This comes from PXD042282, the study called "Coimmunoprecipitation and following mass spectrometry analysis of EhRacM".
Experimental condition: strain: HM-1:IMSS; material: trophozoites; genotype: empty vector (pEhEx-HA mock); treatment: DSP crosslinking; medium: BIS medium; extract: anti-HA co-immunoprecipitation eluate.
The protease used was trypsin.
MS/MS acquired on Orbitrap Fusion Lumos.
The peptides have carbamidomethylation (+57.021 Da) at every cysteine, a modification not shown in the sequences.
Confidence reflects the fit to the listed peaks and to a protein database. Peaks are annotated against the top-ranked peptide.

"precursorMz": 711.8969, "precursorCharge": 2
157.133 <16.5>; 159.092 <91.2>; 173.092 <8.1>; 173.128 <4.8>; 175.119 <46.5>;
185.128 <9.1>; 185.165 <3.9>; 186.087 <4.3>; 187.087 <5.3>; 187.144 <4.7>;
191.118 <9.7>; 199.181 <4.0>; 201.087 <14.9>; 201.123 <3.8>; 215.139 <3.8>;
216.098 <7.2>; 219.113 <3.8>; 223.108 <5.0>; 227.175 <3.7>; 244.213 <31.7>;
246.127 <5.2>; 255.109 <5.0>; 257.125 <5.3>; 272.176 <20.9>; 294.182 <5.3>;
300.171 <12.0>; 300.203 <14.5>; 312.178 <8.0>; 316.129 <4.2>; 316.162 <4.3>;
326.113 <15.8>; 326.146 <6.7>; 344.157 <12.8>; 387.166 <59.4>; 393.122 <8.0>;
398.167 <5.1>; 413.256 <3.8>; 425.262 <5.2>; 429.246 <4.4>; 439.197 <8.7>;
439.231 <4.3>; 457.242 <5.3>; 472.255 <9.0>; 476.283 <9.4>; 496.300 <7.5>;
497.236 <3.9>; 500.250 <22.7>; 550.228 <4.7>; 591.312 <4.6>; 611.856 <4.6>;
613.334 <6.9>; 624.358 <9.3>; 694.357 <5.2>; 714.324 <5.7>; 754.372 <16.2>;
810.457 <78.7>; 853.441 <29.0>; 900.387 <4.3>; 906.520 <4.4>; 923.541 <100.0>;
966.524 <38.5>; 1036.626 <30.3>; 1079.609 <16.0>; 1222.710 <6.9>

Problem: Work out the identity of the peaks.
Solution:
175.12 → y1 +R
312.18 → y2 +H
425.26 → y3 +L
496.30 → y4 +A
624.36 → y5 +Q
810.46 → y7 +VS
923.54 → y8 +I
1036.63 → y9 +I
1222.71 → y10 +W
611.86 → y10++
201.09 → b2 +AE
387.17 → b3 +W
500.25 → b4 +I
613.33 → b5 +I
694.36 → y6-NH3
906.52 → y8-NH3
173.09 → a2
472.26 → a4
157.13 → internal AL-CO
185.13 → internal AL
199.18 → internal II-CO
216.10 → internal SQ
227.18 → internal II
272.18 → internal WI-CO
300.17 → internal WI
316.13 → internal EW
413.26 → internal WII
159.09 → immonium W

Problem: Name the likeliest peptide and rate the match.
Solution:
1) AEWIIVSQALHR - very strong

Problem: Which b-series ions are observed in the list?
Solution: b2, b3, b4 and b5.

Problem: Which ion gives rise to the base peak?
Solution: The identity of the m/z 923.541 peak is y8: the last 8 residues (IVSQALHR), charge 1+.

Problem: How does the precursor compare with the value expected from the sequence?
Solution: Calculation gives m/z 711.8962, hence an error of +0.9 ppm.

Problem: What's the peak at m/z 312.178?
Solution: m/z: 312.178 | Ion: y2 | Description: the last 2 residues (HR), charge 1+